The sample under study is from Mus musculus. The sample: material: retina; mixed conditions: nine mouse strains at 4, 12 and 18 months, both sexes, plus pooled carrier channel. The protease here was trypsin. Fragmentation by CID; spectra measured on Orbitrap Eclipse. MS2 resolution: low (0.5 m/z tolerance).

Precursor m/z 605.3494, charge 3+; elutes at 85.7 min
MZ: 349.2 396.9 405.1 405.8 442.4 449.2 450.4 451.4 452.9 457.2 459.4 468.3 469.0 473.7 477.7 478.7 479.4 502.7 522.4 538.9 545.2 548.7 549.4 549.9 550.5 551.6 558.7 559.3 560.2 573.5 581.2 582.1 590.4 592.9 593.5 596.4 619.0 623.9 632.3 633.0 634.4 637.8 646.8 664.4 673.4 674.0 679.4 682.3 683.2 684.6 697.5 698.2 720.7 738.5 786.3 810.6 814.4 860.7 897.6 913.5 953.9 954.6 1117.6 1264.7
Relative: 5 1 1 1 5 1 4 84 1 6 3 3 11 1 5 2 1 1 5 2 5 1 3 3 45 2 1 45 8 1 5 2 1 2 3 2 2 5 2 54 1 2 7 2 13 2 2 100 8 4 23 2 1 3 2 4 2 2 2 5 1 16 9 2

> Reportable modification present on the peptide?
Affirmative: a TMTpro tag on the N-terminus and a TMTpro tag on K10.

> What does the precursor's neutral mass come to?
Neutral mass = 3 × (m/z − 1.00728) = 1813.026 Da.

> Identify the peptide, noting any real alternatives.
(tmtpro)-YITQSGYFVK(tmtpro)
Chance of being right: 99%
Other possibilities: none found

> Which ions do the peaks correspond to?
[(451.4, "y(1)"), (550.5, "y(2)"), (697.5, "y(3)"), (349.2, "y(3)^2"), (860.7, "y(4)"), (459.4, "y(5)^2"), (468.3, "b(1)"), (810.6, "b(4)"), (897.6, "b(5)"), (954.6, "b(6)"), (477.7, "b(6)^2"), (1117.6, "b(7)"), (559.3, "b(7)^2"), (633.0, "b(8)^2"), (679.4, "y(3)-18"), (469.0, "b(6)-18^2"), (623.9, "b(8)-18^2"), (673.4, "b(9)-18^2"), (682.3, "b(9)^2 or b(3)"), (551.6, "y(2) iso1")]

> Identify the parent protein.
ADP-ribosylhydrolase ARH1 (Adprh, P54923), residues 210 to 219.

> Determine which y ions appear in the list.
y1, y2, y3, y4 and y5.

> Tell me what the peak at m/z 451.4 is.
The peak at m/z 451.4 comes from y(1), that is, the last residue (K), charge 1+.